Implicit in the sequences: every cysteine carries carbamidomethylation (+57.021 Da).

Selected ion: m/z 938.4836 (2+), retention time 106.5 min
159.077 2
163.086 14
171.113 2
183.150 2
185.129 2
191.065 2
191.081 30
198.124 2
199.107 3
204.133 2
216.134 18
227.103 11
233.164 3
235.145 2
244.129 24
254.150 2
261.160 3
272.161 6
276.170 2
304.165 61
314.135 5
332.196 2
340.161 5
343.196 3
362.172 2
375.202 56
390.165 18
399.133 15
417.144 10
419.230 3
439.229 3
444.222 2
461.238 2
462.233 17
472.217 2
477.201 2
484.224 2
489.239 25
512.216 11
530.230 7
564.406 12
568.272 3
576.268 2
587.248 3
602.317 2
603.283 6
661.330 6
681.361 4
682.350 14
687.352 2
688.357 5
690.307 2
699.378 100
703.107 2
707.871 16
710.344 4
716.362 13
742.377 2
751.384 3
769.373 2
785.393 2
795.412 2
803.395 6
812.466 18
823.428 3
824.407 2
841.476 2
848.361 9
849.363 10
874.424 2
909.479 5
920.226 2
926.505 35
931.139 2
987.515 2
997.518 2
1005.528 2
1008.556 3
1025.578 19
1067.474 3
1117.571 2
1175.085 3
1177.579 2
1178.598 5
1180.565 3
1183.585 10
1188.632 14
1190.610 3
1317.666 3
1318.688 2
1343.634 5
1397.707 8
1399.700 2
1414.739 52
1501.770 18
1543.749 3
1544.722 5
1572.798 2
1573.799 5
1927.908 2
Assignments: 204.13 is y2, 489.24 is y5, 602.32 is y6, 699.38 is y7, 812.47 is y8, 926.51 is y9, 1025.58 is y10, 1188.63 is y11, 1317.67 is y12, 1414.74 is y13, 707.87 is y13 2+, 751.38 is y14 2+, 1572.80 is y15, 191.08 is b1, 304.17 is b2, 375.20 is b3, 462.23 is b4, 1177.58 is b10, 1501.77 is b13, 472.22 is y5-NH3, 682.35 is y7-NH3, 909.48 is y9-NH3, 1008.56 is y10-NH3, 1397.71 is y13-NH3, 742.38 is y14-H2O 2+, 444.22 is b4-H2O, 163.09 is a1, 276.17 is a2, 159.08 is int AS, 185.13 is int LA, 199.11 is int PE-CO, 227.10 is int PE, 254.15 is int LAS-H2O, 272.16 is int LAS, 314.14 is int SPE, 390.17 is int PEY, 477.20 is int SPEY, 716.36 is int PEYVNL
Sequences that fit: {"(+43.01)-FLASPEYVNLPINGNGK": "confident, 99%"}
Modified residues: carbamylation on the N-terminus | Formula: C85H130N22O26 | Error: -0.0 ppm | Matched intensity: 68% | Backbone bonds with an ion: 14 of 16 | Species: Homo sapiens | Neutral mass: 1874.953 Da

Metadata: The biological source of the sample is Homo sapiens. Recorded for this sample: strain: NB4; material: cells; medium: RPMI-1640; method: label-free nanoLC-MS/MS, Q Exactive, Top10 HCD. Ion dissociation was performed by HCD.